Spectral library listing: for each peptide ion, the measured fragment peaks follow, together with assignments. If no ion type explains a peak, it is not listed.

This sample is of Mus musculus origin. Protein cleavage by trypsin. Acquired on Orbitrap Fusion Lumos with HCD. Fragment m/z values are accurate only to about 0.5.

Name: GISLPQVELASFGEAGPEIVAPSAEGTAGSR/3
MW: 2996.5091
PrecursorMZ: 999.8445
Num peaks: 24
258.16 13 b3+
353.13 10 b4-H2O+
371.43 5 b4+
466.67 19 y10++
468.37 6 b5+
548.35 10 y6+
549.34 4 y6+ M+1
695.63 10 b7+
696.77 4 b7+ M+1
748.50 4 y8+
835.55 6 y9+
932.53 100 y10+
933.48 40 y10+ M+1
1003.60 48 y11+
1004.57 21 y11+ M+1
1008.74 6 b10+
1102.56 33 y12+
1103.66 22 y12+ M+1
1215.82 12 y13+
1224.73 7 b12-H2O+
1314.27 4 y27++
1441.81 8 y15+
1442.85 4 y15+ M+1
1498.80 9 y16+
Estimated confidence: 0.95

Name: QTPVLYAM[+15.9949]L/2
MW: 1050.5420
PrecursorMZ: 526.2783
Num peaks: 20
132.08 32 y1+
136.09 53 Imm-Y
202.09 79 a2+
212.14 46 b2-H2O+
230.10 58 b2+
261.12 20 y2-H2O+
279.14 100 y2+
310.16 68 b3-NH3+
350.20 55 y3+
408.32 26 b4-H2O+
521.37 47 b5-H2O+
539.34 37 b5+
684.40 49 b6-H2O+
702.40 40 b6+
703.37 18 b6+ M+1
755.43 62 b7-H2O+
756.45 39 b7-H2O+ M+1
773.49 45 b7+
774.49 19 b7+ M+1
822.43 19 y7+
Estimated confidence: 0.99

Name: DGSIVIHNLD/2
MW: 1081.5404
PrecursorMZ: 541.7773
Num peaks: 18
134.04 10 y1+
155.07 12 b2-H2O+
173.09 100 b2+
232.11 19 a3+
242.15 18 b3-H2O+
260.12 49 b3+
355.18 11 b4-H2O+
373.10 9 b4+
480.20 12 y4-H2O+
498.20 40 y4+
594.30 12 y5-NH3+
611.36 19 y5+
612.44 8 y5+ M+1
710.44 36 y6+
711.41 10 y6+ M+1
722.39 10 b7+
823.49 29 y7+
836.48 16 b8+
Estimated confidence: 0.99

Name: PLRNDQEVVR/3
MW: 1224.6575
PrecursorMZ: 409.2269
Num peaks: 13
175.05 46 y1+
183.14 21 a2+
211.12 13 b2+
274.15 26 y2+
298.79 47 b5++
373.23 30 y3+
427.21 12 b7++
502.31 32 y4+
503.31 11 y4+ M+1
508.43 20 y8++
564.99 100 y9++
596.31 13 b5+
630.36 14 y5+
Estimated confidence: 0.99

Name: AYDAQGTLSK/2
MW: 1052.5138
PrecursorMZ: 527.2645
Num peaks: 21
129.10 17 y1-H2O+
136.06 73 Imm-Y
147.03 12 y1+
207.08 100 a2+
234.19 13 y2+
235.08 28 b2+
244.12 28 y5-H2O++
347.22 8 y3+
350.12 27 b3+
351.03 9 b3+ M+1
410.24 9 y8++
421.30 11 b4+
505.37 25 y5+
616.33 12 y6-NH3+
633.35 17 y6+
704.39 38 y7+
705.39 14 y7+ M+1
819.46 98 y8+
820.43 36 b8+
890.48 8 b9-NH3+
982.62 10 y9+
Estimated confidence: 0.99